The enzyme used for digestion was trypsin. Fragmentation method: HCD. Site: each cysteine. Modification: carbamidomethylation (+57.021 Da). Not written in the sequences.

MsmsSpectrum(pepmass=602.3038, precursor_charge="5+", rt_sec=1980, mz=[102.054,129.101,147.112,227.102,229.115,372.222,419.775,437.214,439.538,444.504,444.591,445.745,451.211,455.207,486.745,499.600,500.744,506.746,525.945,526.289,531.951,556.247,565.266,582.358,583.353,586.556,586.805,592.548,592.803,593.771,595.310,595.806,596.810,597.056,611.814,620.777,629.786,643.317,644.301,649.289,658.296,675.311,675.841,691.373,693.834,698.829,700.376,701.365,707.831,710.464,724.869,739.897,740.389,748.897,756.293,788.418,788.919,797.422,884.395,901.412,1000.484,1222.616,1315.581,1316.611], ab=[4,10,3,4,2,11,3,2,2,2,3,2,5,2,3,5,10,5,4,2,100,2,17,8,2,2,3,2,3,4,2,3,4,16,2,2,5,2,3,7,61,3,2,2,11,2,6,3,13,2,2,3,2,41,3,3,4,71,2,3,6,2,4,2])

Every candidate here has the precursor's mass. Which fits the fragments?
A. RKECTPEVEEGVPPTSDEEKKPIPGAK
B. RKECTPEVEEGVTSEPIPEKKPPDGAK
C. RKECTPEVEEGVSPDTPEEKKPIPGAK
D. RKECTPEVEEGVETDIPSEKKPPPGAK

Best fit: A

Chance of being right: 0.99
Fragment ions:
102.05 imm E
129.10 y1-H2O
147.11 y1
227.10 int(PE)
229.12 int(EV)
372.22 y4
419.78 y8(2+)
451.21 b7(2+)
499.60 y14(3+)
500.74 b8(2+)
531.95 y15(3+)
565.27 b9(2+)
582.36 y6
620.78 b10-H2O(2+)
629.79 b10(2+)
649.29 b11-H2O(2+)
658.30 b11(2+)
698.83 b12-H2O(2+)
700.38 y13(2+)
707.83 b12(2+)
739.90 y14-H2O(2+)
740.39 y14-NH3(2+)
748.90 y14(2+)
788.42 y15-H2O(2+)
788.92 y15-H2O(2+) iso1
797.42 y15(2+)
884.40 b7-NH3
901.41 b7
1000.48 b8
1315.58 b11